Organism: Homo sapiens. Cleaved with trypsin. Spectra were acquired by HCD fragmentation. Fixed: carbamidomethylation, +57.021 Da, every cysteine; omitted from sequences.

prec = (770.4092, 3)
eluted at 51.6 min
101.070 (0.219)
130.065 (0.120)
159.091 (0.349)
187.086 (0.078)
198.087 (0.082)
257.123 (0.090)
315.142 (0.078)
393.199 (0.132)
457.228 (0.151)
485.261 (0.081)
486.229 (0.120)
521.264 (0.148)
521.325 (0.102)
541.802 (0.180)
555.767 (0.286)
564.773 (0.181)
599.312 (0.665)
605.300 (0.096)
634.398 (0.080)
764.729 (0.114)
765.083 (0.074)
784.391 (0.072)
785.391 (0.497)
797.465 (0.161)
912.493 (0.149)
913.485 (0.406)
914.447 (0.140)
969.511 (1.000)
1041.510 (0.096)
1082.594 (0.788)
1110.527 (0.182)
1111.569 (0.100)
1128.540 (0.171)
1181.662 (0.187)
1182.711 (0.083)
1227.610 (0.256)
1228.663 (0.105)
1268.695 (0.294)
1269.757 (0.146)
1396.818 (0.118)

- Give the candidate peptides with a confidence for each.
  RAEEIWQQSVIGDYLARFK
Certainty: confident

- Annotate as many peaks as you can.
  y8 = 969.511; y9 = 1082.594; b5 = 599.312; b6 = 785.391; W immonium = 159.091; y11 = 1268.695; b9-H2O++ = 555.767; b10 = 1227.610; Q immonium = 101.070; y10 = 1181.662; b9-H2O = 1110.527; b9++ = 564.773; y9++ = 541.802; b9 = 1128.540; y6 = 797.465; b7++ = 457.228; y7 = 912.493; b6++ = 393.199; b4 = 486.229; parent-NH3+++ = 764.729; b8 = 1041.510; b10-H2O++ = 605.300; internal QQ = 257.123; y8++ = 485.261; y5 = 634.398; internal WQ = 315.142

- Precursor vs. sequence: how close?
  Using the theoretical m/z of 770.4061, one obtains an error of +4.0 ppm.

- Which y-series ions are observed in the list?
  y5, y6, y7, y8, y9, y10 and y11.

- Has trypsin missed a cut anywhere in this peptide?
  The peptide has 2, after R1 and R17.

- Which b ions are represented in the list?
  b4, b5, b6, b7, b8, b9 and b10.